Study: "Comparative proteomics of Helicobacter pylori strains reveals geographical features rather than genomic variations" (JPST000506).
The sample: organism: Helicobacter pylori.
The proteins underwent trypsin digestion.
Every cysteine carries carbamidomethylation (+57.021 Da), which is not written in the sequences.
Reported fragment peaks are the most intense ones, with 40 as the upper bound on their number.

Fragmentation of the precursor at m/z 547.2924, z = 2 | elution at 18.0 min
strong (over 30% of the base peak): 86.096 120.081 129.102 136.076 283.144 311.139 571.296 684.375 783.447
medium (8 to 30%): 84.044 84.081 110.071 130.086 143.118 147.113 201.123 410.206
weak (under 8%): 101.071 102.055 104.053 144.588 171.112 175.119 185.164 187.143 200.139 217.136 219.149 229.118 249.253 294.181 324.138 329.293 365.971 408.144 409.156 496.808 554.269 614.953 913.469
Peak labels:
mz,ion
175.119,y_1 +R
571.296,y_5
684.375,y_6 +L
783.447,y_7 +V
311.139,b_2 +YF
410.206,b_3 +V
554.269,y_5-NH3
283.144,a_2
86.096,L/I immonium
120.081,F immonium
136.076,Y immonium
Best candidate: YFVLPNNAR
Estimated confidence: 95%
Calculated mass: 1092.5716 Da | Bond coverage: 4 of 8 | Measured neutral mass: 1092.570 Da | Order not fixed by the main ion series: Y1-F2, P5-A8